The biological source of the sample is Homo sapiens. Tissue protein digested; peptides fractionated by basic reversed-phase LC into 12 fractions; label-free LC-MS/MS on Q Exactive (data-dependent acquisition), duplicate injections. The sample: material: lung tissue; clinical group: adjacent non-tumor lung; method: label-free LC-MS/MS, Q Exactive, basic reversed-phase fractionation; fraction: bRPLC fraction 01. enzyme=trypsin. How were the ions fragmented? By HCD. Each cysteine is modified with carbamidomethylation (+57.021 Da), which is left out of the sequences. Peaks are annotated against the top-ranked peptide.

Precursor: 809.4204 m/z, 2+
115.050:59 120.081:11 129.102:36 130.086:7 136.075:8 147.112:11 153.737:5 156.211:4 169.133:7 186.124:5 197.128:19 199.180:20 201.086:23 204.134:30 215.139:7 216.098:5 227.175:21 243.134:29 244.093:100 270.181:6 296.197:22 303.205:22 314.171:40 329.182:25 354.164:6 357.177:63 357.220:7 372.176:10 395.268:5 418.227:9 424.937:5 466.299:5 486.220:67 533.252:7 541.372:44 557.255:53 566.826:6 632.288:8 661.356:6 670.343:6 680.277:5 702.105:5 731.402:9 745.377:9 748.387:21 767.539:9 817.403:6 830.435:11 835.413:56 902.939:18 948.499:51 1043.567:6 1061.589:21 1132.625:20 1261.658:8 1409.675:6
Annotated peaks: y1 at 147.11 | y2 at 204.13 | y3 at 303.21 | y4 at 418.23 | y5 at 533.25 | y6 at 661.36 | y7 at 748.39 | y8 at 835.41 | y9 at 948.50 | y10 at 1061.59 | y11 at 1132.63 | y12 at 1261.66 | b1 at 115.05 | b2 at 244.09 | b3 at 357.18 | b4 at 486.22 | b5 at 557.26 | b6 at 670.34 | y1-H2O at 129.10 | y1-NH3 at 130.09 | y2-H2O at 186.12 | y8-H2O at 817.40 | y10-H2O at 1043.57 | a2 at 216.10 | a3 at 329.18 | int. LL-CO at 199.18 | int. EA at 201.09 | int. EL-CO at 215.14 | int. LL at 227.18 | int. EL at 243.13 | int. LEA at 314.17 | int. ELE-H2O at 354.16 | int. ELE at 372.18
Leading candidate: [+43.0058]-AELEALLSSKDDVGK
ID confidence: 0.99
Chemical formula: C68H116N18O27
Error: +0.3 ppm
Explained intensity: 78%
Species: Homo sapiens